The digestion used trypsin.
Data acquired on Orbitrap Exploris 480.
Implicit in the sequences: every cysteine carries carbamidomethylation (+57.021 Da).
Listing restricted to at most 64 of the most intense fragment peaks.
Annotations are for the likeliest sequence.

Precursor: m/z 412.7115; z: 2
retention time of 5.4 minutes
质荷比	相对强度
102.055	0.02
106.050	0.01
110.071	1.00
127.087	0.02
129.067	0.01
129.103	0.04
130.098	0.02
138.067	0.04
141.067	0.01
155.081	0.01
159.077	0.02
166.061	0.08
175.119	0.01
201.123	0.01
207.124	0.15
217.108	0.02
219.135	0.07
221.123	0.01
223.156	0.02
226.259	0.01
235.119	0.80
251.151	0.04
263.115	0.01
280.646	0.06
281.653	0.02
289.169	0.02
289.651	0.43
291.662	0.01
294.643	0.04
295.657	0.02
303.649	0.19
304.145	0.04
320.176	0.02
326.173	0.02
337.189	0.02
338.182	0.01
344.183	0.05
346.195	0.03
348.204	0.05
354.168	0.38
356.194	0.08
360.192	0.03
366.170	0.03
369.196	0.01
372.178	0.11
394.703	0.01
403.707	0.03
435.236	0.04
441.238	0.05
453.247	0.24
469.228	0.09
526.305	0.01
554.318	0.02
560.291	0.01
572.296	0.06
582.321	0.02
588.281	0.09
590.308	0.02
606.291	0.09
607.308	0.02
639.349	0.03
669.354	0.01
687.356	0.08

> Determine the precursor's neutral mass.
Computed: 823.408 Da. Method: (m/z − 1.00728) × 2.

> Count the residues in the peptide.
It contains 7 residues.

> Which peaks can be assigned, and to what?
110.071: imm H; 235.119: b2; 354.168: b3-H2O; 453.247: y4; 303.649: b5++; 207.124: a2; 372.178: b3; 606.291: b5; 588.281: b5-H2O; 469.228: b4; 356.194: y3; 687.356: y6; 219.135: y2; 572.296: y5-H2O; 344.183: y6++; 348.204: int(PHL); 441.238: a4; 251.151: int(HL); 435.236: y4-H2O; 294.643: b5-H2O++; 403.707: precursor-H2O++; 360.192: b6++; 223.156: int(HL-CO); 295.657: y5++; 217.108: b2-H2O; 590.308: y5; 201.123: y2-H2O; 106.050: y1; 338.182: y3-H2O; 669.354: y6-H2O

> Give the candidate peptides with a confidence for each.
  HPHPHLS: firm, 99%